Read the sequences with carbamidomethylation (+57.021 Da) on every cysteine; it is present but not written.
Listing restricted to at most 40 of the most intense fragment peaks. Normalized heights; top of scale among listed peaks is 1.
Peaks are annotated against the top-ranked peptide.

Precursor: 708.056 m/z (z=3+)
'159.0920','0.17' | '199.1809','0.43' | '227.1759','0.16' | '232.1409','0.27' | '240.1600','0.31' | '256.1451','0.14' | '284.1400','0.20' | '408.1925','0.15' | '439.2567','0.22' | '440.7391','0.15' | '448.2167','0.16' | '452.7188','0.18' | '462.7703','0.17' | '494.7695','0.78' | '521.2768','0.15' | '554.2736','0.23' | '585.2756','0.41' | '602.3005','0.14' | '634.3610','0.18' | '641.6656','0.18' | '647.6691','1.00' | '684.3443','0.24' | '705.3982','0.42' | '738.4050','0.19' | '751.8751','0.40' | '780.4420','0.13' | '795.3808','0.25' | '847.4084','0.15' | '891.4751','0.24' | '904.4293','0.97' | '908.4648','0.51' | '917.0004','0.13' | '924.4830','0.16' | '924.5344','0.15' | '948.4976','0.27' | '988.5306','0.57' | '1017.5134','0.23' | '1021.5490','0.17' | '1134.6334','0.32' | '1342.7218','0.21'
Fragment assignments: 408.1925 y3 +NM(+15.99)K; 521.2768 y4 +L; 634.3610 y5 +L; 705.3982 y6 +A; 891.4751 y7 +W; 988.5306 y8 +P; 494.7695 y8(2+); 1342.7218 y12; 948.4976 y17(2+); 227.1759 b2 +LL; 780.4420 b7; 1021.5490 b10 +PSG; 1134.6334 b11 +I; 924.5344 y8-64; 462.7703 y8-64(2+); 199.1809 a2; 554.2736 internal-PAFHT; 159.0920 imm(W)
Peptide candidates:
1) LLPAFHTPSGIPWALLNM(+15.99)K	almost certain
Elemental formula: C101H156N24O24S
Theoretical neutral mass: 2121.1445 Da
Matched intensity: 43%
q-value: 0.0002
Protein's organism: Homo sapiens

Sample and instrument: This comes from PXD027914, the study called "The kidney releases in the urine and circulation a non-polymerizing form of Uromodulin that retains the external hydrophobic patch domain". The specimen is from Homo sapiens. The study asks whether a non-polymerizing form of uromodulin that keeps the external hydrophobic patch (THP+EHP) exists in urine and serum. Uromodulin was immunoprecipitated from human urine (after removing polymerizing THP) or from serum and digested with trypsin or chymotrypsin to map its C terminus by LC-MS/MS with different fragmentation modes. The sample: method: Orbitrap Fusion Lumos, trypsin digest, EThcD. enzyme=trypsin. The spectra were recorded with HCD fragmentation.